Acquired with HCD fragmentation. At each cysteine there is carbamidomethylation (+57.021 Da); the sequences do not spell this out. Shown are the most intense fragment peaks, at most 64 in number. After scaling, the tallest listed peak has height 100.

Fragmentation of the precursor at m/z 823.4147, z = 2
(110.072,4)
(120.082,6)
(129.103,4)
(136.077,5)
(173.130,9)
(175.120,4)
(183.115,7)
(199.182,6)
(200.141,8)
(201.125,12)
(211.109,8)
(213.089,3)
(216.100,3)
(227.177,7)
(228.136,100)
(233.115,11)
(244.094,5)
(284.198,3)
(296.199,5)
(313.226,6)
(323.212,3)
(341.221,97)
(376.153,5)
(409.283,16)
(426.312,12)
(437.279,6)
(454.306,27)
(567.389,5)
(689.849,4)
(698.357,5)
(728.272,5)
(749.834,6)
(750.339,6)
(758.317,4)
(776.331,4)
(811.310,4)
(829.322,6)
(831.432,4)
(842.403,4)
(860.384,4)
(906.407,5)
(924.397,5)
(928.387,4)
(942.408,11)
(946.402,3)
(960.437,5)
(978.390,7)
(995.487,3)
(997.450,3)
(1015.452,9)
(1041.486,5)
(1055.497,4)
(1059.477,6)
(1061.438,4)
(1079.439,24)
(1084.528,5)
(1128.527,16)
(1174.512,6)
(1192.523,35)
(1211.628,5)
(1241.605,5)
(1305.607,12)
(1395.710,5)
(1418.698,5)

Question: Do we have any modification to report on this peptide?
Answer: Yes, the peptide carries oxidation on M11.

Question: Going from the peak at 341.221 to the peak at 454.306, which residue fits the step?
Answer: The spacing comes out at 113.085. That corresponds to leucine or isoleucine (L/I), residue mass 113.084.

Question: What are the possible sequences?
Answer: LNLIITSDHGM(ox)TTVD [99%]

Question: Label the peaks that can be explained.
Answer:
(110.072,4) immonium H
(120.082,6) n/a
(129.103,4) n/a
(136.077,5) n/a
(173.130,9) int(TV-CO)
(175.120,4) n/a
(183.115,7) int(TV-H2O)
(199.182,6) int(LI-CO)
(200.141,8) a2
(201.125,12) int(TV)
(211.109,8) b2-NH3
(213.089,3) n/a
(216.100,3) n/a
(227.177,7) int(LI)
(228.136,100) b2
(233.115,11) y2
(244.094,5) n/a
(284.198,3) n/a
(296.199,5) n/a
(313.226,6) a3
(323.212,3) b3-H2O
(341.221,97) b3
(376.153,5) n/a
(409.283,16) n/a
(426.312,12) a4
(437.279,6) b4-NH3
(454.306,27) b4
(567.389,5) b5
(689.849,4) n/a
(698.357,5) b13-H2O^2
(728.272,5) n/a
(749.834,6) n/a
(750.339,6) n/a
(758.317,4) y7-H2O
(776.331,4) y7
(811.310,4) n/a
(829.322,6) n/a
(831.432,4) n/a
(842.403,4) n/a
(860.384,4) n/a
(906.407,5) n/a
(924.397,5) n/a
(928.387,4) n/a
(942.408,11) n/a
(946.402,3) n/a
(960.437,5) n/a
(978.390,7) y9
(995.487,3) n/a
(997.450,3) n/a
(1015.452,9) n/a
(1041.486,5) n/a
(1055.497,4) n/a
(1059.477,6) n/a
(1061.438,4) y10-H2O
(1079.439,24) y10
(1084.528,5) n/a
(1128.527,16) y11-CH4SO
(1174.512,6) y11-H2O
(1192.523,35) y11
(1211.628,5) b11
(1241.605,5) y12-CH4SO
(1305.607,12) y12
(1395.710,5) b13-H2O
(1418.698,5) y13

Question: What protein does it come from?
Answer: Ectonucleotide pyrophosphatase/phosphodiesterase family member 7 (ENPP7, Q6UWV6), residues 239 to 253.

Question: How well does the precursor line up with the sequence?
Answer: We calculate m/z 823.4087, so the error is +7.3 ppm.

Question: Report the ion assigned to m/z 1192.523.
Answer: It is y11 at m/z 1192.523: the last 11 residues (ITSDHGMTTVD), charge 1+.

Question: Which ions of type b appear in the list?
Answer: b2, b3, b4, b5 and b11.